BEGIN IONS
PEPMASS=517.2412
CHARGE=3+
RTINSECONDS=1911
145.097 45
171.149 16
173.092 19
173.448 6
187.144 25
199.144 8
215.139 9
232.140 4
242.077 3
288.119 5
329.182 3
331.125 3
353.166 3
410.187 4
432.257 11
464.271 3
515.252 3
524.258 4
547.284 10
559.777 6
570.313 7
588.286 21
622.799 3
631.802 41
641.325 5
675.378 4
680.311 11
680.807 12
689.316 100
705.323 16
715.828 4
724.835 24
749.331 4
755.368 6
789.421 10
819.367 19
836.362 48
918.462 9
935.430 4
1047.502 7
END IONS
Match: TADSGAEENKDSLGR
Certainty: secure, 99%
PTMs: none
Precursor error: +0.1 ppm
Share of listed intensity explained: 65%
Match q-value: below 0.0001
Protein: Phosphoenolpyruvate-dependent sugar phosphotransferase system, EIIA 2 (CLOSTASPAR_01687, C0CXG6)
Precursor neutral mass: 1548.702 Da
Explained peaks: [(145.097, "a2"), (173.092, "b2"), (232.140, "y2"), (288.119, "b3"), (331.125, "ADSG internal"), (432.257, "y4"), (515.252, "y9-H2O++"), (524.258, "y9++"), (547.284, "y5"), (559.777, "y10++"), (588.286, "y11++"), (622.799, "y12-H2O++"), (631.802, "y12++"), (675.378, "y6"), (680.311, "y13-H2O++"), (680.807, "y13-NH3++"), (689.316, "y13++"), (715.828, "y14-H2O++"), (724.835, "y14++"), (789.421, "y7"), (918.462, "y8"), (1047.502, "y9")]

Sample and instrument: Sample details: material: cell lysate; treatment: vehicle (DMSO); time: 4 h. Digestion enzyme: trypsin. Data were collected on Orbitrap Fusion.